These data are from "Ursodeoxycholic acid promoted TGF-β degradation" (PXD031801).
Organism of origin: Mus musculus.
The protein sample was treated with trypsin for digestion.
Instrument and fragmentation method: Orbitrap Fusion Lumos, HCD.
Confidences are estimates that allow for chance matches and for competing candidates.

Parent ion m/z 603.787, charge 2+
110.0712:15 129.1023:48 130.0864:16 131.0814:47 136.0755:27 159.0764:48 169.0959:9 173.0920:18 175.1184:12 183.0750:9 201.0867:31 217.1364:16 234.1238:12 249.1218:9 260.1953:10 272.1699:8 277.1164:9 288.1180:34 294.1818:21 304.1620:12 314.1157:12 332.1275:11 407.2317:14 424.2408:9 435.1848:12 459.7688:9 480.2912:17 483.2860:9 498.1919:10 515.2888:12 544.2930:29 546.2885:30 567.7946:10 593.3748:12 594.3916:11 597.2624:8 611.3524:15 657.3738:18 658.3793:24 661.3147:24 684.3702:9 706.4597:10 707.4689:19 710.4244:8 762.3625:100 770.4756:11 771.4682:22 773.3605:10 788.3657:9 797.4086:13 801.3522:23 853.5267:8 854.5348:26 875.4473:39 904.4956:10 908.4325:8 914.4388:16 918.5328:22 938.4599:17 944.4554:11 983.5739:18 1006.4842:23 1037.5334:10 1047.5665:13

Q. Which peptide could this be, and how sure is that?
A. EAMITDLEER
Est. probability: 99%

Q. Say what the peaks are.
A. 762.3625 -> y6, 875.4473 -> y7, 201.0867 -> b2, 546.2885 -> y4, 661.3147 -> y5, 1006.4842 -> y8, 173.0920 -> a2, 175.1184 -> y1, 314.1157 -> b3-H2O, 304.1620 -> y2, 332.1275 -> b3, 183.0750 -> b2-H2O

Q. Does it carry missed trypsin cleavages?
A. The peptide contains none.